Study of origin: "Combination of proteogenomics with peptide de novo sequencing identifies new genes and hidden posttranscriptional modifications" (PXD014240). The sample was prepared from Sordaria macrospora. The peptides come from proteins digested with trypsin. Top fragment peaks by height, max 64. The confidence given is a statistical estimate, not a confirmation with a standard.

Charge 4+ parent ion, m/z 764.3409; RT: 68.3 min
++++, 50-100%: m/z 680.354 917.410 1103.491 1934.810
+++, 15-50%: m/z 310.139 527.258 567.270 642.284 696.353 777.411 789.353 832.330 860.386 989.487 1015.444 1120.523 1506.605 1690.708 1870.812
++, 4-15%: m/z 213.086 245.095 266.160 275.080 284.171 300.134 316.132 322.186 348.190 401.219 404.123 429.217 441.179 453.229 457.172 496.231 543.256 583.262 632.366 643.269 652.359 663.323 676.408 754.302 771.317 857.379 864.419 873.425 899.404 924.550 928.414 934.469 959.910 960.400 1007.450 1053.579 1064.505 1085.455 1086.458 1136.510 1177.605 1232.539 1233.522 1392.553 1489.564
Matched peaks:
- 213.086: internal PD
- 245.095: internal PM[Oxidation]
- 266.160: y2-H2O
- 275.080: internal NC[Carbamidomethyl]
- 284.171: y2
- 310.139: internal PPD
- 316.132: internal PM[Oxidation]A
- 322.186: b3
- 404.123: internal NC[Carbamidomethyl]E
- 429.217: b8-NH3 2+
- 441.179: internal PPDM
- 453.229: b4
- 496.231: internal HMNL
- 527.258: y4
- 543.256: internal PM[Oxidation]AIN
- 567.270: b5
- 642.284: y5
- 652.359: a6
- 663.323: b6-NH3
- 680.354: b6
- 777.411: b7
- 789.353: y6
- 860.386: y7
- 899.404: y8-H2O
- 917.410: y8
- 989.487: b9
- 1086.458: y9-NH3
- 1103.491: y9
- 1120.523: b10
- 1232.539: y10
- 1392.553: y11
- 1489.564: y12-NH3
- 1506.605: y12
- 1690.708: y14
- 1870.812: y16-CH4SO
- 1934.810: y16
Suggested sequence: LAHMNLPPDMPM[Oxidation]AINC[Carbamidomethyl]EWGAFDNEHK
P(correct): 0.55
Next best: LAHMNLPPDM[Oxidation]PMAINC[Carbamidomethyl]EWGAFDNEHK [0.45]
Protein: Phosphotransferase (SMACR_05818, A0A8S8ZJH6) | Organism: Sordaria macrospora | Precursor neutral mass: 3053.334 Da